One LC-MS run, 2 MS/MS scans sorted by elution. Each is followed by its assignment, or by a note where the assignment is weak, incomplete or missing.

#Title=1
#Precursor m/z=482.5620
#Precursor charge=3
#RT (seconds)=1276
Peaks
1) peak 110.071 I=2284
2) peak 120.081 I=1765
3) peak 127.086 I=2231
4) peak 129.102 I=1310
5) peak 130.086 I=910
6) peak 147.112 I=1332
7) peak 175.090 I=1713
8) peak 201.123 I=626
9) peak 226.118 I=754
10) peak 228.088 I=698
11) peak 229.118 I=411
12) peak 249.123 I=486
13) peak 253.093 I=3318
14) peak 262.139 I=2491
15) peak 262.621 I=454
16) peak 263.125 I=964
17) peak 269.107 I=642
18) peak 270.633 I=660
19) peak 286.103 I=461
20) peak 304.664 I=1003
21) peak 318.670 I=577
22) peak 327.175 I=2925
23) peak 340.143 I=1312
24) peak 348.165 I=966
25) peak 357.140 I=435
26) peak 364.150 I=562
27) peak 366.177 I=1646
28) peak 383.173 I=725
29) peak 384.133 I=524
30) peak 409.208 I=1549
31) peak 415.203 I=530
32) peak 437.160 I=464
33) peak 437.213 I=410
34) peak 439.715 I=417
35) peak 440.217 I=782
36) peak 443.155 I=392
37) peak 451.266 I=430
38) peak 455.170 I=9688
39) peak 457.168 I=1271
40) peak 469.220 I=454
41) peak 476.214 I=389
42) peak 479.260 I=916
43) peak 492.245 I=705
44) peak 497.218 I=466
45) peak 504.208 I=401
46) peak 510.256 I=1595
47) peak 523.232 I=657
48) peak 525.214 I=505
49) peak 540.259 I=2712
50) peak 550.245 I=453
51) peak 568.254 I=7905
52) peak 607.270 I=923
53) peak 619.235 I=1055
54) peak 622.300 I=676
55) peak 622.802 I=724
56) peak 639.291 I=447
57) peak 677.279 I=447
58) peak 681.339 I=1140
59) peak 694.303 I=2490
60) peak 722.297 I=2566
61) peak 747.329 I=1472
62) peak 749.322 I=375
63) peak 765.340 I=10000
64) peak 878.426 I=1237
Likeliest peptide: AMHDIIASD[-18.0106]TFDK
Certainty: possible
Other contenders: AMHDIIAS[-18.0106]DTFDK (unlikely); AMHDIIASDT[-18.0106]FDK (unlikely)
The fragments leave the site open.
Peaks accounted for under the best match: 110.071 H immonium, 120.081 F immonium, 129.102 y1-18, 130.086 y1-17, 147.112 y1, 175.090 a2, 201.123 int(DI-28), 228.088 b4^2, 229.118 int(DI), 249.123 int(TF), 253.093 int(HD), 262.139 y2, 269.107 int(MH), 286.103 int(SD[-18.0106]T), 340.143 b3, 357.140 int(ASD[-18.0106]T), 364.150 int(TFD), 366.177 int(HDI), 383.173 y7^2, 384.133 int(MHD), 409.208 y3, 415.203 y11^3, 437.160 b4-18, 439.715 y8^2, 455.170 b4, 479.260 int(HDII), 492.245 y4-18, 497.218 int(MHDI), 510.256 y4, 540.259 a5, 550.245 b5-18, 568.254 b5, 607.270 y5, 622.300 y11^2, 622.802 y11^2+i, 677.279 y6-17, 681.339 b6, 694.303 y6, 747.329 y7-18, 765.340 y7, 878.426 y8

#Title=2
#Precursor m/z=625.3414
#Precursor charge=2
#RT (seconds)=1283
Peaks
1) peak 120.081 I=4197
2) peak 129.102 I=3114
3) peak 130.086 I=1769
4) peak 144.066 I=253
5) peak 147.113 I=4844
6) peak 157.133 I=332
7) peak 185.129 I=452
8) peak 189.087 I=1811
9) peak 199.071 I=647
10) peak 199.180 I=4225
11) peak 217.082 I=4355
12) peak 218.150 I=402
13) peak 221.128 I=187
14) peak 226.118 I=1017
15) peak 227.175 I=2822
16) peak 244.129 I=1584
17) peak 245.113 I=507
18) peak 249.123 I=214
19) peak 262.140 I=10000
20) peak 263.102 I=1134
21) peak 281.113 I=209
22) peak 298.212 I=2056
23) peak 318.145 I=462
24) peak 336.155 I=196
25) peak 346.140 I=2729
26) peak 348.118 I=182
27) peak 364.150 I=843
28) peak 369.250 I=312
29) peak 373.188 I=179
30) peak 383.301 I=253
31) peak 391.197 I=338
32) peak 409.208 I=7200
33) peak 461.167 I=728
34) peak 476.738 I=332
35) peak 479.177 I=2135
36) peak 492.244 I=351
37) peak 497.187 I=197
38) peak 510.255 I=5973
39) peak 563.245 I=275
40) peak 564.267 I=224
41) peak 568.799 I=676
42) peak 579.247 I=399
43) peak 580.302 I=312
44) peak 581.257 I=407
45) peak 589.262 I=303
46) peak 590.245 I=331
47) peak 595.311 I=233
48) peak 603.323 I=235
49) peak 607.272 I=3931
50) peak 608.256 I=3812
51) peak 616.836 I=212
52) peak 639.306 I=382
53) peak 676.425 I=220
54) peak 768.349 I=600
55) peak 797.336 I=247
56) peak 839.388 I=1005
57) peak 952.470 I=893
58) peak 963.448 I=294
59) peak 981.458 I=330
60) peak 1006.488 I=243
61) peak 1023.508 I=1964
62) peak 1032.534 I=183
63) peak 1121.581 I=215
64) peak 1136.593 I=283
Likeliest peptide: LLALAEPTSNAK, carrying a sodium ion in place of a proton (+21.982 Da) at an undetermined site
Certainty: probable
Peaks accounted for: 129.102 y1-18, 130.086 y1-17, 147.113 y1, 199.180 a2, 218.150 y2, 227.175 b2, 298.212 b3, 318.145 int(LAE[+21.9819]-18), 336.155 int(LAE[+21.9819]), 369.250 int(LALA), 476.738 y9^2, 568.799 y11^2, 768.349 y7, 839.388 y8, 952.470 y9, 1006.488 y10-17, 1023.508 y10, 1032.534 b10, 1136.593 y11

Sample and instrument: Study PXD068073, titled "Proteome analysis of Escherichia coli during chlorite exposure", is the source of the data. Taxon: Escherichia coli. Proteolytic enzyme: trypsin. Note that the instrument was Orbitrap Astral.